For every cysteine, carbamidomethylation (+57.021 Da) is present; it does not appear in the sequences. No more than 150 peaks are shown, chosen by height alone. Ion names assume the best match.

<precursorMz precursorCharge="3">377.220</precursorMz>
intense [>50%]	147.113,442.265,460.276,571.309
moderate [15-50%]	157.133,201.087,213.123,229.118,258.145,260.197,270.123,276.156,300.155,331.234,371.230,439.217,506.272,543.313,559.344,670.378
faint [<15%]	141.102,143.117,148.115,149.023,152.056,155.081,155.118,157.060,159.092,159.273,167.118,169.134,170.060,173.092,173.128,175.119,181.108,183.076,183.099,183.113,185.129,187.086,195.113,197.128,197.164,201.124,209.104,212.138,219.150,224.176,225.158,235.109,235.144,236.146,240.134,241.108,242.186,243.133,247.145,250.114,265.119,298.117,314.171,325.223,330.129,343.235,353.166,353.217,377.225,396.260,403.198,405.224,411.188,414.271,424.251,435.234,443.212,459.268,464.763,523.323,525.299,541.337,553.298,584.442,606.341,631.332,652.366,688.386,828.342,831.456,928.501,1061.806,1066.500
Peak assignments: 147.113 is y1, 442.265 is b4, 460.276 is y4, 571.309 is b5, 331.234 is y3, 260.197 is y2, 559.344 is y5, 201.087 is int. EA, 213.123 is b4-NH3²⁺, 157.133 is int. AL-CO, 670.378 is b6, 300.155 is int. AEV, 371.230 is b3, 229.118 is int. EV, 543.313 is a5, 242.186 is b2, 414.271 is a4, 553.298 is b5-H2O, 353.217 is b3-H2O, 330.129 is int. EAE, 424.251 is b4-H2O, 314.171 is int. IEA, 173.092 is int. EA-CO, 201.124 is int. EV-CO, 224.176 is b2-H2O, 183.076 is int. EA-H2O, 652.366 is b6-H2O, 688.386 is y6, 185.129 is int. AL, 343.235 is a3, 243.133 is int. IE, 443.212 is int. IEAE, 225.158 is b2-NH3, 148.115 is y1 M+1, 541.337 is y5-H2O
Proposed sequence: KIEAEVEALK
Match probability: 0.99
Runners-up: none found
Calculated monoisotopic mass: 1128.6390 Da | Share of listed intensity explained: 65% | Bonds covered: 8 of 9 | From protein: Myosin-4 (unc-54, P02566) | Protein positions: 951-960 | Measured neutral mass: 1128.638 Da | Order not shown by the fragments: K1-I2

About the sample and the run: Organism: Caenorhabditis elegans. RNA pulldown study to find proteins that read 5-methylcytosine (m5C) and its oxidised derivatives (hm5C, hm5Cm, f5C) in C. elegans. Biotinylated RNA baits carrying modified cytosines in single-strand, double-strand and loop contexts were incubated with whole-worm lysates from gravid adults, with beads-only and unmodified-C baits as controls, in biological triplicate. Enzymatic digestion was performed using trypsin. Note that the instrument was Q Exactive. The software merged each recognised isotope cluster into one peak at charge 1.